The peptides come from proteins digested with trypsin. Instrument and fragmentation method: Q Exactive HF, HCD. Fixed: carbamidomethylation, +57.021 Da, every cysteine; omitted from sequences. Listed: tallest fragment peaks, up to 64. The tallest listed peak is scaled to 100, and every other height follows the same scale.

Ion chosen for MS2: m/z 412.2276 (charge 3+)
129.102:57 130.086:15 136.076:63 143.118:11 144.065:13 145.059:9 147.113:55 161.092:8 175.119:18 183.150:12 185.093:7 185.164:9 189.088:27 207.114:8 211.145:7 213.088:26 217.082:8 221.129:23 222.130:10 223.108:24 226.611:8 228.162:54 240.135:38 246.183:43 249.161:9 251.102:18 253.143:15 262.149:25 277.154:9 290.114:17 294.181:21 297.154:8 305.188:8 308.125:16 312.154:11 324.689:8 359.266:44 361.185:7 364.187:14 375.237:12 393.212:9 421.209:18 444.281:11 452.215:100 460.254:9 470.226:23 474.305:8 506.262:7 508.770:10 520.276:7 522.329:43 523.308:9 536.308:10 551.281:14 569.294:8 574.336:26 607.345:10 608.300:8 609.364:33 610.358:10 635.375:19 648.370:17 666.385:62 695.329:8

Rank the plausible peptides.
EKPDVGSYLVK [99%]

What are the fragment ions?
147.113 -> y1 | 246.183 -> y2 | 359.266 -> y3 | 522.329 -> y4 | 609.364 -> y5 | 305.188 -> y5(2+) | 666.385 -> y6 | 470.226 -> b4 | 569.294 -> b5 | 129.102 -> y1-H2O | 130.086 -> y1-NH3 | 648.370 -> y6-H2O | 324.689 -> y6-H2O(2+) | 240.135 -> b2-H2O | 452.215 -> b4-H2O | 226.611 -> b4-H2O(2+) | 551.281 -> b5-H2O | 608.300 -> b6-H2O | 695.329 -> b7-H2O | 185.093 -> internal-PD-CO | 213.088 -> internal-PD | 223.108 -> internal-SY-CO | 249.161 -> internal-YL-CO | 251.102 -> internal-SY | 277.154 -> internal-YL | 290.114 -> internal-GSY-H2O | 308.125 -> internal-GSY | 312.154 -> internal-PDV | 364.187 -> internal-SYL | 421.209 -> internal-GSYL | 136.076 -> Imm-Y

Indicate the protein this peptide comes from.
Lysosome-associated membrane glycoprotein 2 (LAMP2, A0A3Q2GWY0), residues 223 to 233.

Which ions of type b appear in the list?
b4 and b5.

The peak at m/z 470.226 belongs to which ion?
m/z 470.226 represents b4, namely the first 4 residues (EKPD), charge 1+.

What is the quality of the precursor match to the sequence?
Compared with the calculated m/z (412.2274), the error amounts to +0.4 ppm.